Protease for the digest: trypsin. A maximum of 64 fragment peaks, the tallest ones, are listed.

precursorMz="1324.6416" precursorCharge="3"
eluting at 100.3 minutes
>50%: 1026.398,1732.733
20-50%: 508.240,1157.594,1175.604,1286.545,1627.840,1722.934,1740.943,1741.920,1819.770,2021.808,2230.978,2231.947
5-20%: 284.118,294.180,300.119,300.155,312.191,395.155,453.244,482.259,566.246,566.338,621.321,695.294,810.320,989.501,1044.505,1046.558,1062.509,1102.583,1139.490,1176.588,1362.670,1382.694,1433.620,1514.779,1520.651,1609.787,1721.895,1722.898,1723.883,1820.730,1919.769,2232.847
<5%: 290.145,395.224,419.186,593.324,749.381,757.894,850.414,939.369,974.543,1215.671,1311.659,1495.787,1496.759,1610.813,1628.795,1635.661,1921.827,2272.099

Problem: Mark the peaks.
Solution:
1732.733  y14
1026.398  y8
1157.594  b11-18
1175.604  b11
1286.545  y10
508.240  b5-18
1740.943  b17
1819.770  y15
1627.840  b16
1722.934  b17-18
1139.490  y9
1520.651  y12
395.155  b4-18
453.244  internal-PGAIN
1723.883  b17-17
695.294  y5
1062.509  b10
621.321  b6-18
1044.505  b10-18
312.191  internal-PIT
810.320  y6
1433.620  y11
1382.694  b14-18
300.155  internal-GEL
294.180  internal-PIT-18
566.246  y4
300.119  internal-SPD
1635.661  y13
290.145  y2
1495.787  b15-18
1496.759  b15-17
939.369  y7
419.186  y3
1610.813  b16-17
749.381  b7-18
850.414  b8-18
1311.659  b13-18

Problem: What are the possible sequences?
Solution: {"EPGELIQTGHIPGAINIPITTSPDSFFISEDEFEDR": "very high"}

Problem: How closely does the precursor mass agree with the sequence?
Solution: Computed m/z 1324.6444, giving -2.1 ppm error.

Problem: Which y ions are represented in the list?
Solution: y2, y3, y4, y5, y6, y7, y8, y9, y10, y11, y12, y13, y14 and y15.

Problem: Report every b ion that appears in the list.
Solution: b10, b11, b16 and b17.